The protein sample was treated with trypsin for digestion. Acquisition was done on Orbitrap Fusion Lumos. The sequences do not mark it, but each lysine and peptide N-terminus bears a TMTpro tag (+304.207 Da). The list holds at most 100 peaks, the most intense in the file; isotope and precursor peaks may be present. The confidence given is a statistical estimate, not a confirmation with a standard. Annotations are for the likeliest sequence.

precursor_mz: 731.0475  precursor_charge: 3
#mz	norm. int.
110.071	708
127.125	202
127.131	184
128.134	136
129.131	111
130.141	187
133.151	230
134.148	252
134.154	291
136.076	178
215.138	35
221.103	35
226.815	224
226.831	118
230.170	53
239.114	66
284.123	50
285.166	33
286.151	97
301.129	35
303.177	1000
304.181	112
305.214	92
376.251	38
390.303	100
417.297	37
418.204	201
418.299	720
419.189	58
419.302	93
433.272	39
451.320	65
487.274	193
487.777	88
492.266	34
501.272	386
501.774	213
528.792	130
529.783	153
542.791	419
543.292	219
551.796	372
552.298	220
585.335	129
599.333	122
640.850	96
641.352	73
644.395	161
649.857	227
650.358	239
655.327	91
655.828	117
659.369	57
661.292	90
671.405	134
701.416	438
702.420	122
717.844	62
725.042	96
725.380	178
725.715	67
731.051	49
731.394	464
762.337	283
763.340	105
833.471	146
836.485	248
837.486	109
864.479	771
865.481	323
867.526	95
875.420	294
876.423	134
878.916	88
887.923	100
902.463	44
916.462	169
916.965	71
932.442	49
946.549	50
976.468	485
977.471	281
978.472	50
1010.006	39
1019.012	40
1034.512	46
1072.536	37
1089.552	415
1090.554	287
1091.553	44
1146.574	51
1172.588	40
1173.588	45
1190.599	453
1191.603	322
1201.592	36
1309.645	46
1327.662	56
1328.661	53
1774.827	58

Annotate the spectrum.
110.071 [immonium H], 127.125 [reporter], 127.131 [reporter], 128.134 [reporter], 129.131 [reporter], 130.141 [reporter], 133.151 [reporter], 134.148 [reporter], 134.154 [reporter], 136.076 [immonium Y], 215.138 [internal TL], 221.103 [internal HT-H2O], 239.114 [internal HT], 284.123 [internal PEG], 285.166 [y2-H2O+], 286.151 [y2-NH3+], 301.129 [internal YH], 303.177 [y2+], 304.181 [y2+ isotope], 305.214 [whole tag], 390.303 [a1+], 418.204 [y3+], 418.299 [b1+], 419.302 [b1+ isotope], 492.266 [b6-H2O++], 501.272 [b6++], 501.774 [b6++ isotope], 542.791 [b7-H2O++], 543.292 [b7-H2O++ isotope], 551.796 [b7++], 552.298 [b7++ isotope], 599.333 [b8-H2O++], 644.395 [b3+], 649.857 [b9-H2O++], 650.358 [b9-H2O++ isotope], 655.327 [y11-H2O++], 655.828 [y11-H2O++ isotope], 661.292 [y5+], 701.416 [b4+], 702.420 [b4+ isotope], 725.042 [parent-H2O+++], 725.380 [parent-H2O+++ isotope], 725.715 [parent-H2O+++ 2nd isotope], 731.051 [parent+++], 762.337 [y6+], 763.340 [y6+ isotope], 836.485 [a5+], 837.486 [a5+ isotope], 864.479 [b5+], 865.481 [b5+ isotope], 875.420 [y7+], 876.423 [y7+ isotope], 878.916 [y15-NH3++], 976.468 [y8+], 977.471 [y8+ isotope], 978.472 [y8+ 2nd isotope], 1072.536 [y9-NH3+], 1089.552 [y9+], 1090.554 [y9+ isotope], 1091.553 [y9+ 2nd isotope], 1172.588 [y10-H2O+], 1173.588 [y10-H2O+ isotope], 1190.599 [y10+], 1191.603 [y10+ isotope], 1309.645 [y11-H2O+], 1327.662 [y11+], 1328.661 [y11+ isotope]

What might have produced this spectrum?
LPEGYHTLTLTQDDQR
Estimated probability: 99%